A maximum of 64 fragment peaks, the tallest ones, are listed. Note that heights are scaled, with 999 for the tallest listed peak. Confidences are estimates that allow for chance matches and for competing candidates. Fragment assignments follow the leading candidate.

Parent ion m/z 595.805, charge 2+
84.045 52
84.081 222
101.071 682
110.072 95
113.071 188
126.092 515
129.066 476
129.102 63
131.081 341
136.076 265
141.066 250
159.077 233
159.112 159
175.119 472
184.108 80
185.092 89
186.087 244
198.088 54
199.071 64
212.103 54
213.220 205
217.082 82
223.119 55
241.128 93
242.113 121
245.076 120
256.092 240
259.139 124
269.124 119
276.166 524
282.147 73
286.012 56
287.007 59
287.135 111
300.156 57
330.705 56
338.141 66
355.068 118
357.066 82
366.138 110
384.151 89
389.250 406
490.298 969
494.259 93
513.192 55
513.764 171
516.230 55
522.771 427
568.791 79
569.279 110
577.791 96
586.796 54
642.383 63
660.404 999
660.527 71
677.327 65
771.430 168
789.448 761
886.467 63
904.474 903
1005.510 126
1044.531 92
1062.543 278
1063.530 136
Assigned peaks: 175.119 = y1 +R, 276.166 = y2 +T, 389.250 = y3 +L, 490.298 = y4 +T, 660.404 = y5 +K[Acetyl], 330.705 = y5 2+, 789.448 = y6 +E, 904.474 = y7 +D, 1005.510 = y8 +T, 1062.543 = y9 +G, 129.066 = b2 +GA, 186.087 = b3 +G, 287.135 = b4 +T, 259.139 = y2-NH3, 771.430 = y6-H2O, 886.467 = y7-H2O, 494.259 = y8-H2O 2+, 1044.531 = y9-H2O, 522.771 = y9-H2O 2+, 269.124 = b4-H2O, 384.151 = b5-H2O, 513.192 = b6-H2O, 101.071 = a2, 586.796 = prec-H2O 2+, 131.081 = internal-GT-CO, 141.066 = internal-GT-H2O, 159.077 = internal-GT, 199.071 = internal-TD-H2O, 217.082 = internal-TD, 245.076 = internal-DE, 282.147 = internal-EK[Acetyl]-H2O, 300.156 = internal-EK[Acetyl], 516.230 = internal-TDEK[Acetyl], 84.045 = E-H2O immonium, 126.092 = K(ac)-NH3 immonium
Assignment: GAGTDEK[Acetyl]TLTR [confident, 99%]
Monoisotopic mass: 1189.5939 Da
Share of listed intensity explained: 76%
Backbone bonds with an ion: 9 of 10
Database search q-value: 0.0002
Taxon: Mus musculus
Order not shown by the fragments: G1-A2

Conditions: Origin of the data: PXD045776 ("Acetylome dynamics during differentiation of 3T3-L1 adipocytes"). Sample: Mus musculus. Sample details: strain: 3T3-L1; material: differentiating adipocyte cells; extract: acetyl-lysine peptide immunoaffinity enrichment. Enzyme: trypsin. The instrument in this experiment was Q Exactive HF.